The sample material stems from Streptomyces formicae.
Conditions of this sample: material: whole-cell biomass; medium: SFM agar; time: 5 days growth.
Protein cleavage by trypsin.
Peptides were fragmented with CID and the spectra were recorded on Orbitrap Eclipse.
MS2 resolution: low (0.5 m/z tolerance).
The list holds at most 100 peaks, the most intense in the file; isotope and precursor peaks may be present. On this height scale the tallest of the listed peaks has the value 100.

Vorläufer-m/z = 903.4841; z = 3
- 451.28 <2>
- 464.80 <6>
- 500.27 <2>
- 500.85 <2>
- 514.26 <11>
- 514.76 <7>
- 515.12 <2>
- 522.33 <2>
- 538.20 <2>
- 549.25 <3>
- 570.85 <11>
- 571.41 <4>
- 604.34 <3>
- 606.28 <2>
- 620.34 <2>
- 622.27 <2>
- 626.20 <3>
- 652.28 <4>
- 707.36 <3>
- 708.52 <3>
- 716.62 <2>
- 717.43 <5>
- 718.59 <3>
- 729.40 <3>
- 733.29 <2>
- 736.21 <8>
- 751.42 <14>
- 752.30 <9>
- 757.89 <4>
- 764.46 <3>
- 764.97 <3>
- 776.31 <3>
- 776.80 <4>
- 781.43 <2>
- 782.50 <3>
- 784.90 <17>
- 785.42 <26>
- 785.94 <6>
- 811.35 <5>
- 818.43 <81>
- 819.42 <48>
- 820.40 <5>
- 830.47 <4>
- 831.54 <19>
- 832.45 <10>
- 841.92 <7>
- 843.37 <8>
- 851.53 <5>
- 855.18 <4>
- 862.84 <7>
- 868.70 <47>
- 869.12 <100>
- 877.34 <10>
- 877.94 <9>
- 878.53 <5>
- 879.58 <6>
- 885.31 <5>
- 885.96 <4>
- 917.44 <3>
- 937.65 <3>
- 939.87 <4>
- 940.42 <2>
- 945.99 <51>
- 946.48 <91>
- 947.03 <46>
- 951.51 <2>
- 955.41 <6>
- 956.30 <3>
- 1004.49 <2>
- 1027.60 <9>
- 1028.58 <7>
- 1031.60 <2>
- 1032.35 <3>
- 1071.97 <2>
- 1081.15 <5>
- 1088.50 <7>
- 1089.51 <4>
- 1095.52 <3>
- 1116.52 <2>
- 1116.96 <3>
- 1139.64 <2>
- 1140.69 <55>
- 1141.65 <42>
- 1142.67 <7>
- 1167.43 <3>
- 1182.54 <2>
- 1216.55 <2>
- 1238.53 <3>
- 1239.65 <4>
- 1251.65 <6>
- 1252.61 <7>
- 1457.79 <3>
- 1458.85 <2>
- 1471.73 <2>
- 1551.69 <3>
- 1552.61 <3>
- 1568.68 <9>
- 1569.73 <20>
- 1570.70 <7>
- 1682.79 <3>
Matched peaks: [(549.25, "y4"), (606.28, "y5"), (818.43, "y7"), (917.44, "y8"), (1031.60, "y9"), (1088.50, "y10"), (1251.65, "y11"), (1471.73, "y13"), (736.21, "y13 2+"), (1568.68, "y14"), (784.90, "y14 2+"), (604.34, "b3"), (717.43, "b4"), (831.54, "b5"), (1027.60, "b7"), (514.26, "b7 2+"), (1140.69, "b8"), (570.85, "b8 2+"), (1457.79, "b11"), (729.40, "b11 2+"), (946.48, "b15 2+"), (819.42, "y7 isotope"), (832.45, "b5 isotope"), (1028.58, "b7 isotope"), (1089.51, "y10 isotope"), (1141.65, "b8 isotope"), (1458.85, "b11 isotope")]
Leading candidate: [TMTpro]-ELGINPVLPGYYGNVPDGFVQR [secure]
PTMs: a TMTpro tag on the N-terminus; Molecular formula: C119[13C]7H191N29[15N]2O35; Theoretical neutral mass: 2707.4294 Da; Share of listed intensity explained: 45%; Bond coverage: 13 of 21; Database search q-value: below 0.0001; Protein: Alpha-N-acetylglucosaminidase (KY5_2214, A0A291Q6K1); Precursor neutral mass: 2707.430 Da; Order taken from the database: E1-G3, P6-V7, G10-Y11, P16-D17, F19-R22